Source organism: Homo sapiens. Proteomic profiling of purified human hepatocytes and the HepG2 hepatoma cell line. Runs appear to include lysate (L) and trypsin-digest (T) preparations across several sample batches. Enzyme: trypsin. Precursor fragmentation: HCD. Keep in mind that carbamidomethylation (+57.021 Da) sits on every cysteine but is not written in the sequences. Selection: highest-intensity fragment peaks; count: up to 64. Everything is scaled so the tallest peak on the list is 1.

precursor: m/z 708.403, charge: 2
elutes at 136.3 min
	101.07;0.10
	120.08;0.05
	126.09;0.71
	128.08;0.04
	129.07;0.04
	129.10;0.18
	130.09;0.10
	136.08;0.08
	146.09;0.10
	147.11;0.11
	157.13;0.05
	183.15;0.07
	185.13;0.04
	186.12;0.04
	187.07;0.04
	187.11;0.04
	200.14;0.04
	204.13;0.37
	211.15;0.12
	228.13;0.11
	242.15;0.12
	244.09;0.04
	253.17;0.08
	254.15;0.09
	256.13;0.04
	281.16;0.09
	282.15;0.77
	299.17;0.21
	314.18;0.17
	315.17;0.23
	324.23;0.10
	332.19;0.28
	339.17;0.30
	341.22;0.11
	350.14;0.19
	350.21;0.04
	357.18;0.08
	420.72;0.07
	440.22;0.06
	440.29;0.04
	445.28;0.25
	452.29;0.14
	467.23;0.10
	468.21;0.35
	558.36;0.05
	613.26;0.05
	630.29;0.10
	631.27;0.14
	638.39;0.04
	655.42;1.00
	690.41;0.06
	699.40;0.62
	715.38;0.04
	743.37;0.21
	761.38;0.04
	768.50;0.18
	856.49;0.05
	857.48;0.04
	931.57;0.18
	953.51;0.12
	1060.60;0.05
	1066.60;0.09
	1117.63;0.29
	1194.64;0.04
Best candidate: [Acetyl]-QKGEYLPLLQGK (0.80) / QK[Acetyl]GEYLPLLQGK (0.15)
The fragments leave the site open.
From protein: Ornithine transcarbamylase, mitochondrial (OTC, P00480)
Organism: Homo sapiens
Neutral mass: 1414.791 Da
Peak labels, taking the likeliest candidate: 101.07 (imm Q); 129.10 (y1-H2O); 130.09 (y1-NH3); 136.08 (imm Y); 147.11 (y1); 183.15 (int. LP-CO); 186.12 (y2-H2O); 187.07 (int. GE); 187.11 (y2-NH3); 204.13 (y2); 211.15 (int. LP); 242.15 (int. LQ); 281.16 (b2-H2O); 282.15 (b2-NH3); 299.17 (b2); 314.18 (y3-H2O); 315.17 (y3-NH3); 324.23 (int. LPL); 332.19 (y3); 339.17 (b3-NH3); 350.14 (int. GEY); 420.72 (b7-H2O++); 445.28 (y4); 452.29 (int. PLLQ); 467.23 (b4-H2O); 468.21 (b4-NH3); 558.36 (y5); 630.29 (b5-H2O); 631.27 (b5-NH3); 638.39 (y6-NH3); 655.42 (y6); 699.40 (parent-H2O++); 743.37 (b6-H2O); 761.38 (b6); 768.50 (y7); 931.57 (y8); 953.51 (b8-H2O); 1060.60 (y9); 1066.60 (b9-H2O); 1117.63 (y10)